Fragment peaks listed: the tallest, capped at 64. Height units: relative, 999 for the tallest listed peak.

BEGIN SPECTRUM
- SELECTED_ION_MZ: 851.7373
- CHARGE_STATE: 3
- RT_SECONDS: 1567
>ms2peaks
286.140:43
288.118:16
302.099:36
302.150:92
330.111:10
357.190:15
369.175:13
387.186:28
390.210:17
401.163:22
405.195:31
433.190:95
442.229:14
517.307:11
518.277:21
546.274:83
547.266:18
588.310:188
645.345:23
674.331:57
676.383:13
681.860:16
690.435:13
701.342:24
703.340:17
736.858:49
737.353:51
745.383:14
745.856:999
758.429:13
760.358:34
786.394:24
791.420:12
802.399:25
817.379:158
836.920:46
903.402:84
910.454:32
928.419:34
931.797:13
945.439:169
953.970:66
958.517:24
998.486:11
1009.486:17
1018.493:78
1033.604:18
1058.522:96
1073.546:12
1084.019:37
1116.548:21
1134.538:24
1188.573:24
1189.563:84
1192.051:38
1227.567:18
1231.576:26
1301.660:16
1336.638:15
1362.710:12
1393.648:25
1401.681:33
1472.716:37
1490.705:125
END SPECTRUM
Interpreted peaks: y5 at 676.38, y9 at 1116.55, y10 +D at 1231.58, y12 +GI at 1401.68, y12^2 at 701.34, y13 +A at 1472.72, y13^2 at 736.86, y14^2 +V at 786.39, y15^2 +T at 836.92, y16^2 +F at 910.45, y17^2 +S at 953.97, y18^2 +E at 1018.49, y19^2 +M at 1084.02, y20^2 +T at 1134.54, y21^2 +D at 1192.05, y22^2 +A at 1227.57, b3 +VAD at 286.14, b4 +T at 387.19, y18-H2O^2 at 1009.49, b4-H2O at 369.18, int. ADT at 288.12, y13^2 isotope at 737.35
Leading candidate: VADTMESFTVAGIDSTHDEMLRK - almost certain
PTMs: none
Chemical formula: C107H173N29O39S2
Calculated mass: 2552.1887 Da
Mass error: +0.5 ppm
Share of listed intensity explained: 21%
Likely co-fragmented peptide: VIPGFMIQGGDPTGTGR [z=2] - y4 at 390.21, y6 at 588.31, b6 at 645.35, y7 at 703.34, b7 at 758.43, y8 at 760.36, y9 at 817.38, y10 at 945.44, y11 at 1058.52, y12 at 1189.56, y13 at 1336.64, y14 at 1393.65, y15 at 1490.71

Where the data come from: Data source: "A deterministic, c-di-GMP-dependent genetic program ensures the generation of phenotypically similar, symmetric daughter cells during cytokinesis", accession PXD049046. Material from Myxococcus xanthus was analysed. Protease used: trypsin. Instrument used: Orbitrap Exploris 480. Fragmentation used: HCD.